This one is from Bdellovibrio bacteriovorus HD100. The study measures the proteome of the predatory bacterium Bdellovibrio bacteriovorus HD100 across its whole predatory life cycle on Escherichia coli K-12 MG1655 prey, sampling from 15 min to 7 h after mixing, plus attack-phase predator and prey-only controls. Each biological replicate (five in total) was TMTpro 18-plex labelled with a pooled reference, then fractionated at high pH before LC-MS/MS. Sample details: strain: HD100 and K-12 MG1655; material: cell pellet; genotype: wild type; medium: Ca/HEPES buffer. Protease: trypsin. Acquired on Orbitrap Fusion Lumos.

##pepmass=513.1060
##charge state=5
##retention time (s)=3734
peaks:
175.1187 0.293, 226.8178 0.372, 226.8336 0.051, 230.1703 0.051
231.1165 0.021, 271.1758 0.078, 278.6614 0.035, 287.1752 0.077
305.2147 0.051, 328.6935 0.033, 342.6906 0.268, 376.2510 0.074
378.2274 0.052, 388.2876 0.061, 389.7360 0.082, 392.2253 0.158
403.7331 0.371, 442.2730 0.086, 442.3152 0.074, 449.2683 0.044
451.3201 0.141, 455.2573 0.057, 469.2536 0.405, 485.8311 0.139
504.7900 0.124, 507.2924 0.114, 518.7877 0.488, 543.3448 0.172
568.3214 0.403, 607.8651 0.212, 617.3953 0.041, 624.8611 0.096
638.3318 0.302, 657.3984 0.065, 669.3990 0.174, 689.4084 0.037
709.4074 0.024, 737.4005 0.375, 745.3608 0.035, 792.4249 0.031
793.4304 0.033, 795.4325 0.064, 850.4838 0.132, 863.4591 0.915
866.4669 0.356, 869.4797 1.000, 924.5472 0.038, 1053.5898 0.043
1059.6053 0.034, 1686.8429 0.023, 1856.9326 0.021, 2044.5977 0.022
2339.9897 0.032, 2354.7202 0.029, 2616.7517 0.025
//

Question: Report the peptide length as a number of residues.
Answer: Residue count: 14.

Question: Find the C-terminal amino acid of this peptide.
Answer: It is lysine (K).

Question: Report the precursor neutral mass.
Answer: The m/z less the proton mass (1.00728), all multiplied by 5, is 2560.494 Da.

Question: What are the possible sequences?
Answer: (tmtpro)-NLHHMVVIVEDSK(tmtpro)K(tmtpro) - 99%

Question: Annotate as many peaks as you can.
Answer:
305.2147: intact tag
403.7331: b4++
442.3152: y2++
451.3201: y1
469.2536: b5++
485.8311: y3++
518.7877: b6++
543.3448: y4++
568.3214: b7++
607.8651: y5++
624.8611: b8++
657.3984: y6++
669.3990: b3

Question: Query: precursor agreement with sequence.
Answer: Calculated m/z: 513.1069; error: -1.7 ppm.

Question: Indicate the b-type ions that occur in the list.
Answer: b3, b4, b5, b6, b7 and b8.

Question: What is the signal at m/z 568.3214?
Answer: That's b7++ at m/z 568.3214, in other words the first 7 residues (NLHHMVV), charge 2+.

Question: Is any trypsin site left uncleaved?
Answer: Count: 1. Location: after K13.